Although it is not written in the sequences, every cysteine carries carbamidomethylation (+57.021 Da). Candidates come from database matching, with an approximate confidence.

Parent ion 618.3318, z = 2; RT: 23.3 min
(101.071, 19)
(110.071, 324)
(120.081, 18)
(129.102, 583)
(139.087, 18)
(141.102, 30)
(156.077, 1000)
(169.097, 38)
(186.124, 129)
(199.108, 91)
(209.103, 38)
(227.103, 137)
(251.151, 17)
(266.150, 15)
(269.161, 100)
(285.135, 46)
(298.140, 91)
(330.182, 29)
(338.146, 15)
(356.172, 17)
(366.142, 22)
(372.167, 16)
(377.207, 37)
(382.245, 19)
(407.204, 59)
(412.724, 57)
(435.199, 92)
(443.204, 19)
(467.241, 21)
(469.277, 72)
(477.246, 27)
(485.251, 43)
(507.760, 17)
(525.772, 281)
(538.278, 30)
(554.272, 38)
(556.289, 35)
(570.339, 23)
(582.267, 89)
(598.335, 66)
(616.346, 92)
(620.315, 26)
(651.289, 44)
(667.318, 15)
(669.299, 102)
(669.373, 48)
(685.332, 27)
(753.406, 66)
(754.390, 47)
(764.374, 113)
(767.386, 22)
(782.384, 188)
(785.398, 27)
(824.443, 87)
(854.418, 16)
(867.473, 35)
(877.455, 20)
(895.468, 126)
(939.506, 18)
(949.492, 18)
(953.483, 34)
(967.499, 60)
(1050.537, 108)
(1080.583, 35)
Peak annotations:
156.08: y(1)
269.16: y(2)
382.25: y(3)
469.28: y(4)
616.35: y(5)
753.41: y(6)
377.21: y(6)++
824.44: y(7)
412.72: y(7)++
953.48: y(8)
477.25: y(8)++
1050.54: y(9)
525.77: y(9)++
186.12: b(2)
620.32: b(6)
767.39: b(7)
854.42: b(8)
967.50: b(9)
1080.58: b(10)
251.15: y(2)-H2O
598.34: y(5)-H2O
169.10: b(2)-NH3
266.15: b(3)-NH3
949.49: b(9)-H2O
939.51: a(9)
199.11: int(PE-CO)
209.10: int(AH)
227.10: int(PE)
285.14: int(HF)
298.14: int(PEA)
338.15: int(EAH)
356.17: int(AHF)
372.17: int(HFS)
435.20: int(PEAH)
443.20: int(AHFS)
485.25: int(HFSL)
582.27: int(PEAHF)
669.30: int(PEAHFS)
110.07: imm H
120.08: imm F
Candidate: GKPEAHFSLIH 99%
Chemical formula: C57H86N16O15 | Calculated monoisotopic mass: 1234.6459 Da | Precursor mass error: +2.6 ppm | Observed mass: 1234.649 Da | Stretches of unproven order: G1-K2

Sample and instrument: The sample was prepared from Homo sapiens. Conditions of this sample: clinical group: histologically normal; time: adult; material: heart; extract: basic reversed-phase peptide fractionation; method: basic reversed-phase fractionation, LTQ Orbitrap Velos; fraction: 11. Ion dissociation was performed by HCD.